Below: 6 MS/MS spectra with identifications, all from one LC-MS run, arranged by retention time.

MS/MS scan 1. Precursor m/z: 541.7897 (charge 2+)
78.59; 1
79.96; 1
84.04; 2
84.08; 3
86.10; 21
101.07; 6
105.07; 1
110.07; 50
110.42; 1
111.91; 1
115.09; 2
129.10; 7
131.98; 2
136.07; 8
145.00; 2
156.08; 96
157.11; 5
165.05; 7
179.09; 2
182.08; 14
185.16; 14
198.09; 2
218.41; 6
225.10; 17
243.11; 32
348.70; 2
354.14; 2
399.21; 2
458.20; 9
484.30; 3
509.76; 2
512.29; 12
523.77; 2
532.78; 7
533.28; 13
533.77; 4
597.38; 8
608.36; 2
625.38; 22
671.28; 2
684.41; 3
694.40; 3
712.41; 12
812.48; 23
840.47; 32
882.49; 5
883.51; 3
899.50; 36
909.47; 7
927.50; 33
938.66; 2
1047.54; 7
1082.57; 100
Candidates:
* RQNLLSQSH 0.99
Ions assigned: [(156.08, "y1"), (243.11, "y2"), (458.20, "y4"), (399.21, "b3"), (512.29, "b4"), (625.38, "b5"), (712.41, "b6"), (840.47, "b7"), (927.50, "b8"), (225.10, "y2-H2O"), (354.14, "y3-NH3"), (694.40, "b6-H2O"), (484.30, "a4"), (597.38, "a5"), (812.48, "a7"), (899.50, "a8"), (532.78, "p-H2O++"), (533.28, "p-NH3++"), (1082.57, "p"), (84.04, "Q-NH3 immonium"), (86.10, "L/I immonium"), (101.07, "Q immonium"), (110.07, "H immonium")]

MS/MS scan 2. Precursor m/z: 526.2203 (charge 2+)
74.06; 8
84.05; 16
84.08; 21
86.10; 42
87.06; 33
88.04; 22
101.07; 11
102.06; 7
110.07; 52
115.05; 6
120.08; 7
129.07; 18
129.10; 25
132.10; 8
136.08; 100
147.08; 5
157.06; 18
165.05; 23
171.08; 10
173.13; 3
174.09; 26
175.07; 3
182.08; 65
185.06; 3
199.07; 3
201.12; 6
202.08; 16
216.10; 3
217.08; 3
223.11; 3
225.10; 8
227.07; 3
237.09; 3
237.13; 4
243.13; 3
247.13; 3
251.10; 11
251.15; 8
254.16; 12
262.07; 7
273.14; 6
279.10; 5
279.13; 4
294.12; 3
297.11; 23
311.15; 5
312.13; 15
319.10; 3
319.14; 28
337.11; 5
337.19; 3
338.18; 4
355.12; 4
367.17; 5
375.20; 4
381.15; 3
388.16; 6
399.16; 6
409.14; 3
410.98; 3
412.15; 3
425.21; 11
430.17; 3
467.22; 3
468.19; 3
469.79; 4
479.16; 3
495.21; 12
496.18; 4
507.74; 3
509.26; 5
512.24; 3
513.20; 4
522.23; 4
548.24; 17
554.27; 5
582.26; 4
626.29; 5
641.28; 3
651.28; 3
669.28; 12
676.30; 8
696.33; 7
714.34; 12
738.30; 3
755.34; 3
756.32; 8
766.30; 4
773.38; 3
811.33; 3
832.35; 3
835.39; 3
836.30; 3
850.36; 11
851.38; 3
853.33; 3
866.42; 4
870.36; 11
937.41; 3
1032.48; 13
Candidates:
* NSSSHLEDY 0.98
Ions assigned: [(182.08, "y1"), (297.11, "y2"), (676.30, "y5"), (850.36, "y7"), (202.08, "b2"), (513.20, "b5"), (626.29, "b6"), (755.34, "b7"), (870.36, "b8"), (279.10, "y2-H2O"), (832.35, "y7-H2O"), (185.06, "b2-NH3"), (496.18, "b5-NH3"), (738.30, "b7-NH3"), (853.33, "b8-NH3"), (87.06, "a1"), (174.09, "a2"), (147.08, "internal-SS-CO"), (157.06, "internal-SS-H2O"), (175.07, "internal-SS"), (225.10, "internal-SH"), (243.13, "internal-LE"), (251.15, "internal-HL"), (294.12, "internal-SSH-H2O"), (312.13, "internal-SSH"), (338.18, "internal-SHL"), (399.16, "internal-SSSH"), (425.21, "internal-SSHL"), (467.22, "internal-SHLE"), (84.05, "E-H2O immonium"), (86.10, "L/I immonium"), (88.04, "D immonium"), (102.06, "E immonium"), (110.07, "H immonium"), (136.08, "Y immonium")]

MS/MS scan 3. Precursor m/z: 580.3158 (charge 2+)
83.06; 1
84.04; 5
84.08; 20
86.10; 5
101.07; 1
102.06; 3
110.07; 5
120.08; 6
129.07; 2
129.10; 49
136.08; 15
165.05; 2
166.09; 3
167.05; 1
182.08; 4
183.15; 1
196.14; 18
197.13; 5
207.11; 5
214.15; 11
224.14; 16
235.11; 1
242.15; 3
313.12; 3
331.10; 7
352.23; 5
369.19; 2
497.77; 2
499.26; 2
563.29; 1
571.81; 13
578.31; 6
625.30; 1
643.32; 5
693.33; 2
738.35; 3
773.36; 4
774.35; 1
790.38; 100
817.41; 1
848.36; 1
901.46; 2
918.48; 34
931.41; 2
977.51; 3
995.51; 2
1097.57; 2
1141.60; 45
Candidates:
* QLKPDRQQF 0.99
Ions assigned: [(166.09, "y1"), (578.31, "y4"), (693.33, "y5"), (790.38, "y6"), (918.48, "y7"), (242.15, "b2"), (497.77, "b8++"), (773.36, "y6-NH3"), (901.46, "y7-NH3"), (224.14, "b2-H2O"), (352.23, "b3-H2O"), (977.51, "b8-NH3"), (101.07, "a1"), (214.15, "a2"), (571.81, "p-NH3++"), (369.19, "internal-PDR"), (625.30, "internal-PDRQQ"), (84.04, "Q-NH3 immonium"), (84.08, "K-NH3 immonium"), (86.10, "L/I immonium"), (120.08, "F immonium")]

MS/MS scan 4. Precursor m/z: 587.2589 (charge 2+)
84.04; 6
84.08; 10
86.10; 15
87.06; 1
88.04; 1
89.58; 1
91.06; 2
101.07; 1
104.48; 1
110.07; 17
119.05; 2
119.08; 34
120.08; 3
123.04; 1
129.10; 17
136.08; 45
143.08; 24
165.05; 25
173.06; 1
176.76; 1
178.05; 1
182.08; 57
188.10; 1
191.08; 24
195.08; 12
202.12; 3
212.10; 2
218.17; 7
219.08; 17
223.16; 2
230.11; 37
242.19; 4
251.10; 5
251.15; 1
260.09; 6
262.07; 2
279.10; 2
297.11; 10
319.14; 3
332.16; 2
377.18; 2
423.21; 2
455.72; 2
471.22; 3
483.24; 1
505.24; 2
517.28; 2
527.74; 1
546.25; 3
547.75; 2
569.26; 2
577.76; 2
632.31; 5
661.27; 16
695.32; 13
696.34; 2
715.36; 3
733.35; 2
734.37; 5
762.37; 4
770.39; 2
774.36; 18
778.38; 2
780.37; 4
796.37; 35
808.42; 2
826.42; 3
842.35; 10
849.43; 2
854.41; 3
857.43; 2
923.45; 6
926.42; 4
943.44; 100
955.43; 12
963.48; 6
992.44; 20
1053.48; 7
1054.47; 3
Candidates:
* SMIKGDTSGDY 0.99
Ions assigned: [(182.08, "y1"), (297.11, "y2"), (842.35, "y8"), (955.43, "y9"), (219.08, "b2"), (332.16, "b3"), (517.28, "b5"), (632.31, "b6"), (733.35, "b7"), (992.44, "b10"), (279.10, "y2-H2O"), (715.36, "b7-H2O"), (191.08, "a2"), (260.09, "internal-SGD"), (84.08, "K-NH3 immonium"), (86.10, "L/I immonium"), (88.04, "D immonium"), (136.08, "Y immonium")]

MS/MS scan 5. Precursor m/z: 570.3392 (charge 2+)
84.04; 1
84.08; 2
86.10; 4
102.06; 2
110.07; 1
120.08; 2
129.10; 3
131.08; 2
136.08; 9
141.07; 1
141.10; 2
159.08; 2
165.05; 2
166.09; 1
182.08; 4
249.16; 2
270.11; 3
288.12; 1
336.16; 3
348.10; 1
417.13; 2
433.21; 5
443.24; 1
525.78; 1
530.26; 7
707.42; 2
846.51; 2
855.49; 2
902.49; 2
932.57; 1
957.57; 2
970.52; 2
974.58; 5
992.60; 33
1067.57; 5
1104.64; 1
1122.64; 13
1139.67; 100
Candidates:
* YIRGSKIRF 0.90
Ions assigned: [(166.09, "y1"), (707.42, "y6"), (974.58, "b8"), (846.51, "y7-NH3"), (957.57, "b8-NH3"), (249.16, "a2"), (1139.67, "p"), (84.08, "K-NH3 immonium"), (86.10, "L/I immonium"), (120.08, "F immonium"), (136.08, "Y immonium")]

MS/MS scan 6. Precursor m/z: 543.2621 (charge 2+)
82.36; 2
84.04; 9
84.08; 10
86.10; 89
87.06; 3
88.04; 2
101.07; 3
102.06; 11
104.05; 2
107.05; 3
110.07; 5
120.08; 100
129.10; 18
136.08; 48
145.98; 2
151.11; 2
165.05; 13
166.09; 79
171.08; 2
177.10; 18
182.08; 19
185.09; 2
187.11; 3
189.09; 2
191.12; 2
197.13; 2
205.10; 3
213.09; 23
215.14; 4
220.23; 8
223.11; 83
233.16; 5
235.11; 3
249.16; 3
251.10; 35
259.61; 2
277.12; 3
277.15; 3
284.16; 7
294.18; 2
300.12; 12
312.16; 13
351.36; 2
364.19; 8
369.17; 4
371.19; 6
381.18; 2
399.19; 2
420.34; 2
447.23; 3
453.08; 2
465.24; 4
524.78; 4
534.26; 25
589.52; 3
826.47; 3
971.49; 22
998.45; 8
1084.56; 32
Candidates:
* SYLTSPDVGF 0.99
Ions assigned: [(166.09, "y1"), (223.11, "y2"), (534.26, "y5"), (251.10, "b2"), (364.19, "b3"), (465.24, "b4"), (205.10, "y2-H2O"), (447.23, "b4-H2O"), (171.08, "internal-TS-H2O"), (185.09, "internal-SP"), (189.09, "internal-TS"), (197.13, "internal-LT-H2O"), (213.09, "internal-PD"), (215.14, "internal-LT"), (249.16, "internal-YL-CO"), (277.15, "internal-YL"), (300.12, "internal-SPD"), (312.16, "internal-PDV"), (399.19, "internal-SPDV"), (86.10, "L/I immonium"), (88.04, "D immonium"), (120.08, "F immonium"), (136.08, "Y immonium")]

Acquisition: Sample origin: Homo sapiens. Enzyme: none (no digestion step). Instrument: orbitrap.